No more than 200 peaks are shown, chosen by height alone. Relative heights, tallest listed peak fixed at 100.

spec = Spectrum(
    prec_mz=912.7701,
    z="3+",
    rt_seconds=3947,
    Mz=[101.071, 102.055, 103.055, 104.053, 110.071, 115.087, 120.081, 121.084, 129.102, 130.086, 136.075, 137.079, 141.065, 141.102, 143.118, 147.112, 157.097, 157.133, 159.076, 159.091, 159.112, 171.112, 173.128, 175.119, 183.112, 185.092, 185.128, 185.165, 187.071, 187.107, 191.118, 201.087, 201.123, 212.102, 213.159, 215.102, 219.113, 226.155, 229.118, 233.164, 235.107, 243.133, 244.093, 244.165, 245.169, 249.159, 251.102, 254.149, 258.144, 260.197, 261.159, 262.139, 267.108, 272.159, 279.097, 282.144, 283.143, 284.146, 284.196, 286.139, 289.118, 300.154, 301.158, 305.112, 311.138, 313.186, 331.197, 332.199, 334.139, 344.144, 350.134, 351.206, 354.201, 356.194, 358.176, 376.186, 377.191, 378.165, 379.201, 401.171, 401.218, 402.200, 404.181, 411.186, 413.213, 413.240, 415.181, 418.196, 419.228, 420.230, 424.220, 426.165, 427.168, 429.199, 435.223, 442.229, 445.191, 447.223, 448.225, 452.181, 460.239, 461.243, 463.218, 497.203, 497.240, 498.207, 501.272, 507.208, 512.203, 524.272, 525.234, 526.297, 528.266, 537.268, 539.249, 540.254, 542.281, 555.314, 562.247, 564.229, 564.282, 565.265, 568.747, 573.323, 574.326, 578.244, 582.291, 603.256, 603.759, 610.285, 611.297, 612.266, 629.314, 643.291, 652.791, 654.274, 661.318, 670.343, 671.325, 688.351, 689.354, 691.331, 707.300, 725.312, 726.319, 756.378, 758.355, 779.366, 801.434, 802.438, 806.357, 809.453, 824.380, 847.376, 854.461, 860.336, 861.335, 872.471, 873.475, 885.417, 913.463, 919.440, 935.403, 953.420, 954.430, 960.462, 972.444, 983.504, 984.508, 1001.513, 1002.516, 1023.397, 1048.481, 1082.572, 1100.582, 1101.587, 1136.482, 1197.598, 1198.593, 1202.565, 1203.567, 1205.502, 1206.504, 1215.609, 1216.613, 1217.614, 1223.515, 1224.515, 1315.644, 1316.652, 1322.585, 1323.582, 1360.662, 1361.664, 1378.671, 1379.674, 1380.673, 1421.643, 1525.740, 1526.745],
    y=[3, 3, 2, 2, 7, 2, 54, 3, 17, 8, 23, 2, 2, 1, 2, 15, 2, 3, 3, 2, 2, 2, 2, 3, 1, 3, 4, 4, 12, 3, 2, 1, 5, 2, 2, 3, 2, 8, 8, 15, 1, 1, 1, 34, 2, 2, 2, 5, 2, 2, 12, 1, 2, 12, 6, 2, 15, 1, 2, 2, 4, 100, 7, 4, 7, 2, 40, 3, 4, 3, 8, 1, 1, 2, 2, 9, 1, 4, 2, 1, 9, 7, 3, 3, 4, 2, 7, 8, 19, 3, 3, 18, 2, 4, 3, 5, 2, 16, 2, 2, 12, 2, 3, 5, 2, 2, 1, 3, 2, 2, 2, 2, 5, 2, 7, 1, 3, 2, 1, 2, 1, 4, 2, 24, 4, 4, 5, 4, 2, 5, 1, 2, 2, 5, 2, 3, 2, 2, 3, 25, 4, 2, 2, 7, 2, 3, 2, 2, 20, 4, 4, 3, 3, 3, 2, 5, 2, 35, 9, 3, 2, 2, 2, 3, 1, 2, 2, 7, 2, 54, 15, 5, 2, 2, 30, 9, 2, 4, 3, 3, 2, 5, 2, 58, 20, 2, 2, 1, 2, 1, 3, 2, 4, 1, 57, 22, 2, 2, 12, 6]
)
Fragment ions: 147.112: y1 +K | 413.213: y3 +HE | 526.297: y4 +L | 313.186: y5++ +V | 847.376: y6 +C(+119.00) | 960.462: y7 +L | 1202.565: y9 +NQ | 1315.644: y10 +L | 860.336: b7 | 1023.397: b8 +Y | 512.203: b8++ | 1136.482: b9 +L | 568.747: b9++ | 1223.515: b10 +S | 612.266: b10++ | 1322.585: b11 +V | 1421.643: b12 +V | 129.102: y1-H2O | 130.086: y1-NH3 | 258.144: y2-H2O | 1205.502: b10-H2O | 603.256: b10-H2O++ | 652.791: b11-H2O++ | 101.071: imm Q | 102.055: imm E | 104.053: imm M | 110.071: imm H | 136.075: imm Y | 137.079: imm Y iso1 | 603.759: b10-H2O++ iso1 | 861.335: b7 iso1 | 1203.567: y9 iso1 | 1206.504: b10-H2O iso1 | 1224.515: b10 iso1 | 1316.652: y10 iso1 | 1323.582: b11 iso1
Sequence: RMPC(+57.02)AEDYLSVVLNQLC(+119.00)VLHEK, tentative

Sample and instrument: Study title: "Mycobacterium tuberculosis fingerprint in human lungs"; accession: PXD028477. The study covers Homo sapiens and Mycobacterium tuberculosis H37Rv. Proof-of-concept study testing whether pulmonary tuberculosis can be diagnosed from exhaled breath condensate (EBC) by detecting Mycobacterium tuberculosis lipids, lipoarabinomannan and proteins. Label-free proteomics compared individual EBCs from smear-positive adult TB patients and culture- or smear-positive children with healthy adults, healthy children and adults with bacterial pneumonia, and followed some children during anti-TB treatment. Sample details: material: exhaled breath condensate; extract: total protein, trypsin digest. The protease used was trypsin. Acquisition was done on Q Exactive HF-X.